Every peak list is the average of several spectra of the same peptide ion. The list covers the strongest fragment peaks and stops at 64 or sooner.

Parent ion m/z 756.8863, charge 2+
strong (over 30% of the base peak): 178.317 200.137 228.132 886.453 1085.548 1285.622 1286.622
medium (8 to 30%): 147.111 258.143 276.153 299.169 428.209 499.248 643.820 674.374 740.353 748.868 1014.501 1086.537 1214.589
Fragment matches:
147.111,y1 +K
276.153,y2 +E
674.374,y5 +REI
886.453,y7 +PD
1014.501,y8 +Q
1085.548,y9 +A
1214.589,y10 +E
1285.622,y11 +A
228.132,b2 +NL
299.169,b3 +A
428.209,b4 +E
499.248,b5 +A
258.143,y2-H2O
200.137,a2
740.353,int PDREIE
1086.537,y9 isotope
1286.622,y11 isotope
Best match: NLAEAQPDREIEK
Confidence in the match: high, 99%
Formula: C63H105N19O24 | Monoisotopic mass: 1511.7580 Da | Share of listed intensity explained: 79% | Protein's organism: Escherichia coli

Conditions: Species: Escherichia coli. Peptide fragmentation: HCD.